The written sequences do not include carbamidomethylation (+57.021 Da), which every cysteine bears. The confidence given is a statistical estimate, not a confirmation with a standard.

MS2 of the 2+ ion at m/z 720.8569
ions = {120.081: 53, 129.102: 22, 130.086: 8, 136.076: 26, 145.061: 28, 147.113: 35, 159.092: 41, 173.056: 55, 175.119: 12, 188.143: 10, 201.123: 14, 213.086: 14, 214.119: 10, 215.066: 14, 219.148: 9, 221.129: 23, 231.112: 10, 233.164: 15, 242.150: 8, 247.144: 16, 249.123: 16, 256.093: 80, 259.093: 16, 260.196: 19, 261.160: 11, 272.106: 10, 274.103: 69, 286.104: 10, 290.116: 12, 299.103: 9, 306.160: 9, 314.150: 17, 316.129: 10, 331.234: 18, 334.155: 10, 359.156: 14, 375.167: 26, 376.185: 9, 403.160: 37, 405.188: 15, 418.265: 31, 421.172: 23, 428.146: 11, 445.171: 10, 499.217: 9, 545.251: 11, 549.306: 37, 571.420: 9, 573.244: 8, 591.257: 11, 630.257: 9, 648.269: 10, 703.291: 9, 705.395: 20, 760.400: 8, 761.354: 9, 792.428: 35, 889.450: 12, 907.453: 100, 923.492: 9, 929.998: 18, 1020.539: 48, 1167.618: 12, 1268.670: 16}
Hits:
1. [Carbamyl]-ETFIDSGVMSAIK | almost certain, 99%
Precursor error: +1.8 ppm
Cleavages seen: 11 of 12
From protein: Protein IWS1 homolog (IWS1, Q96ST2)
Organism: Homo sapiens
Order not shown by the fragments: G7-V8
Labelled peaks: 147.113 = y1 | 260.196 = y2 | 331.234 = y3 | 418.265 = y4 | 549.306 = y5 | 705.395 = y7 | 792.428 = y8 | 907.453 = y9 | 1020.539 = y10 | 173.056 = b1 | 274.103 = b2 | 421.172 = b3 | 129.102 = y1-H2O | 130.086 = y1-NH3 | 889.450 = y9-H2O | 256.093 = b2-H2O | 403.160 = b3-H2O | 145.061 = a1 | 221.129 = TF-CO internal | 231.112 = TF-H2O internal | 233.164 = FI-CO internal | 249.123 = TF internal | 261.160 = FI internal | 272.106 = MSA-H2O internal | 290.116 = MSA internal | 359.156 = DSGV internal | 375.167 = SGVM internal | 376.185 = FID internal | 120.081 = imm(F)

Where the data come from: Organism of origin: Homo sapiens. Experimental condition: clinical group: histologically normal; time: adult; material: monocytes; extract: basic reversed-phase peptide fractionation; method: basic reversed-phase fractionation, LTQ Orbitrap Elite; fraction: 13. Digested with trypsin. Fragmentation: HCD.